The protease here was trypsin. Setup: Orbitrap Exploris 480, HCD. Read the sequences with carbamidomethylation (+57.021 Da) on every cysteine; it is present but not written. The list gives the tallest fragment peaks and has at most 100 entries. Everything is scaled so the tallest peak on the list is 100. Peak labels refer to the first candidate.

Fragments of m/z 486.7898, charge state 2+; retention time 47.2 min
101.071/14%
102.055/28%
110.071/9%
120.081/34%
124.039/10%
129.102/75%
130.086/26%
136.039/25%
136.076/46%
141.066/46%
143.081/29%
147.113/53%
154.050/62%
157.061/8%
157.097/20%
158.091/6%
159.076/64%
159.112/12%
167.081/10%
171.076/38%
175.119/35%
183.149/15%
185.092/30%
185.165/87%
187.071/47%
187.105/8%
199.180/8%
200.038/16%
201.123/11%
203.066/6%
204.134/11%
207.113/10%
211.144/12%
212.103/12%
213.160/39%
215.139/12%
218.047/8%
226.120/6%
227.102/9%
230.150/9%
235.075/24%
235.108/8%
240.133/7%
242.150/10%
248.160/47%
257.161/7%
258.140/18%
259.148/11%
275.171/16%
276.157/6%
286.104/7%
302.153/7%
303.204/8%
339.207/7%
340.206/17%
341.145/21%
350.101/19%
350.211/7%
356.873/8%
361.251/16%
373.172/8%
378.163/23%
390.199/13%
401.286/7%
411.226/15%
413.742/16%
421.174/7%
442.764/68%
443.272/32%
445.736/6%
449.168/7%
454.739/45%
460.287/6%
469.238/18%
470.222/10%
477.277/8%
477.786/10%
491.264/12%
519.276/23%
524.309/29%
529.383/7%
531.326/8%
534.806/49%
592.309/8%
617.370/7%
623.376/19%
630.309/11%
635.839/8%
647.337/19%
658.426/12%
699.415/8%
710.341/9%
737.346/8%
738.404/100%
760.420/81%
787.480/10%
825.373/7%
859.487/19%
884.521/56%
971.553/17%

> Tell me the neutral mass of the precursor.
Evaluating 2 × (m/z − 1.00728) gives 971.565 Da.

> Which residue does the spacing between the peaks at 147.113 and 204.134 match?
For a gap of 57.021, the match is glycine (G), with residue mass 57.021.

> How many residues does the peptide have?
9 residues long.

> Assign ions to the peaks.
185.17 = a2; 760.42 = y7; 129.10 = y1-H2O; 147.11 = y1; 213.16 = b2; 524.31 = b5-NH3; 102.06 = E immonium; 130.09 = y1-NH3; 519.28 = y5; 647.34 = y6; 859.49 = y8; 101.07 = Q immonium; 204.13 = y2; 630.31 = y6-NH3; 477.79 = p-H2O++; 303.20 = y3; 373.17 = int. SEVG

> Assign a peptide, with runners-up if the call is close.
IVLQSEVGK (confident)

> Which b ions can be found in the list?
b2.

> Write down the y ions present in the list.
y1, y2, y3, y5, y6, y7 and y8.